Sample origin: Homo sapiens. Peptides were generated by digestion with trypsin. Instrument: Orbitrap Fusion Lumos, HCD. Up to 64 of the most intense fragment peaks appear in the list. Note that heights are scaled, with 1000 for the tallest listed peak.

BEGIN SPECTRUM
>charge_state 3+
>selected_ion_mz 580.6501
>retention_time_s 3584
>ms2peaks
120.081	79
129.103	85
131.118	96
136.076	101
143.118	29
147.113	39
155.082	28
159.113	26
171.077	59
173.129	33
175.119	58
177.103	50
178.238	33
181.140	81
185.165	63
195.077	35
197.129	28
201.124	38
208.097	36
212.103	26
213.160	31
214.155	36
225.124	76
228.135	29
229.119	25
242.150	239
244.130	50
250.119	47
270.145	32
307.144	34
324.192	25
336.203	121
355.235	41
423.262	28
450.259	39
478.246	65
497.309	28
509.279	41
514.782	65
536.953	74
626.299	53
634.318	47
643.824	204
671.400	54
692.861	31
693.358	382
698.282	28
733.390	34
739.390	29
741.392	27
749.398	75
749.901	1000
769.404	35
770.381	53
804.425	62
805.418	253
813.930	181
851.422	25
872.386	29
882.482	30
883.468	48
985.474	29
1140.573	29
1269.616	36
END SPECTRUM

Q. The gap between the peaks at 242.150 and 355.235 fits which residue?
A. Difference 113.085, in line with leucine or isoleucine (L/I) (residue mass 113.084).

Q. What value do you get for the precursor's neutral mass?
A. The calculation (m/z − 1.00728) × 3 returns 1738.928 Da.

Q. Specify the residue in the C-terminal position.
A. That is arginine (R).

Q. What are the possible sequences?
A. {"IQLVEEELDR[+6.0201]AQER[+6.0201]": "confident"}

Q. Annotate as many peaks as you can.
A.
y1: 181.140
int LV-CO: 185.165
int VE-CO: 201.124
int LV: 213.160
a2: 214.155
b2-NH3: 225.124
int VE: 229.119
b2: 242.150
y5++: 336.203
b3: 355.235
y7++: 450.259
y4: 509.279
y8++: 514.782
y10++: 643.824
y5: 671.400
y11++: 693.358
y12-NH3++: 741.392
y12++: 749.901
y6-NH3: 769.404
y13-NH3++: 805.418
y13++: 813.930
y7-NH3: 882.482
y9-NH3: 1140.573
y10-NH3: 1269.616

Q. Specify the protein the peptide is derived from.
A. Tropomyosin beta chain (TPM2, P07951), residues 92 to 105; the same sequence is also encoded elsewhere (other genes: 3).

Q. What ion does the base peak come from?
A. m/z 749.901 corresponds to y12++, i.e. the last 12 residues (LVEEELDRAQER), charge 2+.

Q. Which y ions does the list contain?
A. y1, y4, y5, y7, y8, y10, y11, y12 and y13.

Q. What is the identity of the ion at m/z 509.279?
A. At m/z 509.279 the ion is y4, which denotes the last 4 residues (AQER), charge 1+.